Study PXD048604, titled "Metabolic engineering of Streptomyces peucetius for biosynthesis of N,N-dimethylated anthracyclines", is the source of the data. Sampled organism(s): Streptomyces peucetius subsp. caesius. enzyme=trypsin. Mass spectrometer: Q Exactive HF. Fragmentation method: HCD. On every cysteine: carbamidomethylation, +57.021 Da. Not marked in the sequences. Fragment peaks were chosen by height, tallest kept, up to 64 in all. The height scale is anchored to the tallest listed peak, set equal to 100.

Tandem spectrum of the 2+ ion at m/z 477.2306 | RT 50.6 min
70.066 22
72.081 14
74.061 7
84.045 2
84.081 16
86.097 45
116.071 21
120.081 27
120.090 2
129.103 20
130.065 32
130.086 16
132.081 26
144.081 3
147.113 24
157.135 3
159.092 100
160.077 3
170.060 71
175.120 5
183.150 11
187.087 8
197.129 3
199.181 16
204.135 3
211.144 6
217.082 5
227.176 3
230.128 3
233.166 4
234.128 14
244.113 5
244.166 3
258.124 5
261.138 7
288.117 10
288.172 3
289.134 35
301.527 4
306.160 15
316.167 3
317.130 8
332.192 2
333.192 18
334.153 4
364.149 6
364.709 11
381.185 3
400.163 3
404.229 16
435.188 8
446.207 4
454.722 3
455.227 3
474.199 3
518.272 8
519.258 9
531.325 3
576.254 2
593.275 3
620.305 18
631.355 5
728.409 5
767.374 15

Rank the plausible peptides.
WFTDAWK [almost certain]

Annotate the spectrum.
147.113 y(1); 333.192 y(2); 404.229 y(3); 519.258 y(4); 620.305 y(5); 767.374 y(6); 334.153 b(2); 129.103 y(1)-H2O; 130.086 y(1)-NH3; 316.167 y(2)-NH3; 306.160 a(2); 288.117 int. TDA; 364.149 int. FTD; 435.188 int. FTDA; 474.199 int. TDAW; 74.061 Imm-T; 84.081 Imm-K-NH3; 120.081 Imm-F; 159.092 Imm-W
Probably mixed in: LLPLWQGK/2 at m/z 477.79, with 204.135 y(2); 227.176 b(2); 332.192 y(3); 518.272 y(4); 631.355 y(5); 728.409 y(6)